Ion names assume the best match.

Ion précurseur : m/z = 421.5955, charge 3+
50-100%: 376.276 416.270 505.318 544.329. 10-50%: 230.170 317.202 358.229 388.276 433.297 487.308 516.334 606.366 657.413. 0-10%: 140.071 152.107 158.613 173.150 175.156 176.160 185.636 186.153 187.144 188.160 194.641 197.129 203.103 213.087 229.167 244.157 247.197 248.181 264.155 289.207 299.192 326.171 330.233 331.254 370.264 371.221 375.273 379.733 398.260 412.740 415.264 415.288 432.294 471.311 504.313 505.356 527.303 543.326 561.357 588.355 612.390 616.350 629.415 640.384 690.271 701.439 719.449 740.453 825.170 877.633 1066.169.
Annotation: 376.276 is y1; 505.318 is y2; 606.366 is y3; 719.449 is y4; 317.202 is b1; 416.270 is b2; 544.329 is b3; 657.413 is b4; 487.308 is y2-18; 244.157 is y2-18^2; 588.355 is y3-18; 701.439 is y4-18; 398.260 is b2-18; 527.303 is b3-17; 640.384 is b4-17; 740.453 is b5-18; 289.207 is a1; 388.276 is a2; 516.334 is a3; 629.415 is a4; 230.170 is intact tag
Leading candidate: [+229.1629]-SVQLTEK[+229.1629] [very high]
Calculated mass: 1261.7647 Da; Intensity explained: 76%; Bond coverage: 6 of 6; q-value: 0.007; Species: Homo sapiens; Residues the ladder does not order: none

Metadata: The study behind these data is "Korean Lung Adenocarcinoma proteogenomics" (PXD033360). The sample originates from Homo sapiens. Proteogenomic study of lung adenocarcinoma in never-smokers lacking EGFR and ALK alterations, integrating genome, transcriptome and TMT-based proteome and phosphoproteome of tumors and adjacent normal tissue. Tumors were classified into proliferation, immune, angiogenesis and metabolism subgroups with distinct outcomes. Each run is one high-pH fraction of a TMT 10-plex set mixing several patients' samples. Sample details: material: lung tissue; clinical group: never-smoker lung adenocarcinoma without EGFR or ALK alteration; extract: tryptic peptides, high-pH reversed-phase fraction, global proteome; fraction: 23. Proteins were cut into peptides with trypsin. MS instrument: Q Exactive | fragmentation: HCD.